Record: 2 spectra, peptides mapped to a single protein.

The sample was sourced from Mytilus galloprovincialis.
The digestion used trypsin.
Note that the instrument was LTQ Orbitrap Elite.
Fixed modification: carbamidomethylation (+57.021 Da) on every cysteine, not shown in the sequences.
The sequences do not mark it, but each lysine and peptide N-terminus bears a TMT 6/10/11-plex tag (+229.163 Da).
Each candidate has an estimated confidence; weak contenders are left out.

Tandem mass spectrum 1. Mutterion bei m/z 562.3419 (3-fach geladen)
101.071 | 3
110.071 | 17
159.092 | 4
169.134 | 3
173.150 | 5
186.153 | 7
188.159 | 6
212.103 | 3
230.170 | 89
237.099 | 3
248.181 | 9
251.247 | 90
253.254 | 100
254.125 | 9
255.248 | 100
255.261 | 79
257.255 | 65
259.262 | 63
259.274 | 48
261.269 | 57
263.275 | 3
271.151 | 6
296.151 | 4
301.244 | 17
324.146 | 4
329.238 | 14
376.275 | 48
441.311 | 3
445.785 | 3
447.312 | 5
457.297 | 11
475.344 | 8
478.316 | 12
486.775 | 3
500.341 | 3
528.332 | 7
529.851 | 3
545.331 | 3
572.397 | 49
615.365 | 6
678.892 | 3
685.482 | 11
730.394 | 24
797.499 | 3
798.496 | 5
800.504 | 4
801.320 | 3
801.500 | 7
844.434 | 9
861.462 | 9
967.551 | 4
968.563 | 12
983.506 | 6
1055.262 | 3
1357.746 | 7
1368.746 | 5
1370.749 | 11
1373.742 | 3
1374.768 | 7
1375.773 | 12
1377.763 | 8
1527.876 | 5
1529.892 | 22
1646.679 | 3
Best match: VQASDNRLPVK
Assignment confidence: near certain
Fragment ions:
101.07: Imm-Q
230.17: intact tag
301.24: a(1)
329.24: b(1)
376.28: y(1)
457.30: b(2)
475.34: y(2)
478.32: y(6) 2+
500.34: a(3)
528.33: b(3)
572.40: y(3)
615.37: b(4)
678.89: y(10) 2+
685.48: y(4)
730.39: b(5)
844.43: b(6)
983.51: b(7)-NH3

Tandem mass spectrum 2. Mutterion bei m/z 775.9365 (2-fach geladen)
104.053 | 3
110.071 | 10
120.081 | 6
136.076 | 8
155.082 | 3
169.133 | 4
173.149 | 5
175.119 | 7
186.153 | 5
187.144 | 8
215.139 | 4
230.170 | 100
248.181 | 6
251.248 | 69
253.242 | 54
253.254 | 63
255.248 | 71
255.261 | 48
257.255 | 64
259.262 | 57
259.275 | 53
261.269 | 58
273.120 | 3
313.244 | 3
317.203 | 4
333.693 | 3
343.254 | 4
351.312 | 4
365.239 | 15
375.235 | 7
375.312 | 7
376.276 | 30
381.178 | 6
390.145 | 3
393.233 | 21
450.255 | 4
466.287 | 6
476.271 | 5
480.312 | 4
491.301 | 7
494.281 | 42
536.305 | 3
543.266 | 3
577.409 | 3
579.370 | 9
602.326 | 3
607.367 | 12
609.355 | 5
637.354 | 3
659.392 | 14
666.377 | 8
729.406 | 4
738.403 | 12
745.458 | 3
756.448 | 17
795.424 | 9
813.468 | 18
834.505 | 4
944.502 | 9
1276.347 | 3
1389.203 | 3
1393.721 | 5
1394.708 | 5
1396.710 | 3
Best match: YTIMGPPADK
Assignment confidence: near certain
Fragment ions:
104.05: Imm-M
136.08: Imm-Y
230.17: intact tag
365.24: a(1)
376.28: y(1)
381.18: int PPAD
393.23: b(1)
466.29: a(2)
476.27: b(2)-H2O
491.30: y(2)
494.28: b(2)
579.37: a(3)
607.37: b(3)
659.39: y(4)
738.40: b(4)
756.45: y(5)
795.42: b(5)
813.47: y(6)
944.50: y(7)

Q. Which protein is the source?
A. Protocadherin Fat 4 (MGAL_10B040811, A0A8B6CNR6).